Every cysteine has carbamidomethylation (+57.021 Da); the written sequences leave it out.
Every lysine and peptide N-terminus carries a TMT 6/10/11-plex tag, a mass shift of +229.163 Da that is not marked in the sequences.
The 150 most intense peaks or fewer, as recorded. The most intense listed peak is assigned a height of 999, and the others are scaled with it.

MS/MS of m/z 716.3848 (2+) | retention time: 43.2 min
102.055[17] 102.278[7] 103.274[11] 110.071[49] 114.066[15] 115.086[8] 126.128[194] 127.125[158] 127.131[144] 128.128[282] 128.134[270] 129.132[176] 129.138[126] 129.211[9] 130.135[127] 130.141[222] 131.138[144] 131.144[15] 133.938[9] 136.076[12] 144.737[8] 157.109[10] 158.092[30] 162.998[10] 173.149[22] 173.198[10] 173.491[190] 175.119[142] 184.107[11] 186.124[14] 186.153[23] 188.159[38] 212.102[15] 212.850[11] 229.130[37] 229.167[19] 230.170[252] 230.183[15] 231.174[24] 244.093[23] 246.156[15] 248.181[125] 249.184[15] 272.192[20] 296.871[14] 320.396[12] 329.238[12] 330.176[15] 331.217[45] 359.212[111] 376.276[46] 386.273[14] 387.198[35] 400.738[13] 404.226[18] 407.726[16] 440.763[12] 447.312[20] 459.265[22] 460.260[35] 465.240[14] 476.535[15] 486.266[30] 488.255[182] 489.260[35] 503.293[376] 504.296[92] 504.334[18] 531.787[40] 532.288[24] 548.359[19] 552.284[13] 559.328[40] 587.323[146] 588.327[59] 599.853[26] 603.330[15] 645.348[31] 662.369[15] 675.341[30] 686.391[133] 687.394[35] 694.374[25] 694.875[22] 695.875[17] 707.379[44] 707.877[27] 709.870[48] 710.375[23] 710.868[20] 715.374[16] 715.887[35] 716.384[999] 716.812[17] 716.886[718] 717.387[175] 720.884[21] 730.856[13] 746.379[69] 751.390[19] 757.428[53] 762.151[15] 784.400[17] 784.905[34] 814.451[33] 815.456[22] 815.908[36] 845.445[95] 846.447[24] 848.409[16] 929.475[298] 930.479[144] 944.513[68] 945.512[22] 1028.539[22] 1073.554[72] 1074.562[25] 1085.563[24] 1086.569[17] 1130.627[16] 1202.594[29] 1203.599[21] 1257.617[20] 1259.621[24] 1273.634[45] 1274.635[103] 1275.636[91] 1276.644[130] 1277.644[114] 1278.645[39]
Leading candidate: EEVVAGDVGTAR
How sure: very strong
Formula: C57[13C]4H103N16[15N]O22
Theoretical neutral mass: 1430.7568 Da
Bonds covered: 11 of 11
Neutral mass: 1430.755 Da
Annotation: 102.055 = immonium E, 126.128 = reporter, 127.125 = reporter, 127.131 = reporter, 128.128 = reporter, 128.134 = reporter, 129.132 = reporter, 129.138 = reporter, 130.135 = reporter, 130.141 = reporter, 131.138 = reporter, 131.144 = reporter, 157.109 = y1-H2O, 158.092 = y1-NH3, 175.119 = y1, 229.130 = y2-NH3, 230.170 = whole tag, 231.174 = whole tag isotope, 244.093 = AGD internal, 246.156 = y2, 330.176 = y3-NH3, 331.217 = a1, 359.212 = b1, 387.198 = y4-NH3, 404.226 = y4, 460.260 = a2, 486.266 = y5-NH3, 488.255 = b2, 489.260 = b2 isotope, 503.293 = y5, 504.296 = y5 isotope, 559.328 = a3, 587.323 = b3, 588.327 = b3 isotope, 675.341 = y7, 686.391 = b4, 687.394 = b4 isotope, 707.379 = precursor-H2O 2+, 707.877 = precursor-H2O 2+ isotope, 716.384 = precursor 2+, 716.886 = precursor 2+ isotope, 717.387 = precursor 2+ 2nd isotope, 746.379 = y8, 757.428 = b5, 814.451 = b6, 815.456 = b6 isotope, 845.445 = y9, 846.447 = y9 isotope, 929.475 = b7, 930.479 = b7 isotope, 944.513 = y10, 945.512 = y10 isotope, 1028.539 = b8, 1073.554 = y11, 1074.562 = y11 isotope, 1085.563 = b9, 1086.569 = b9 isotope

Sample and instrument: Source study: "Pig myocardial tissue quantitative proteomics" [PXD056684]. The sample material stems from Sus scrofa domesticus. Sample conditions: strain: Large White; material: myocardial tissue. The enzyme used for digestion was trypsin. Spectra from Orbitrap Fusion, fragmentation method HCD.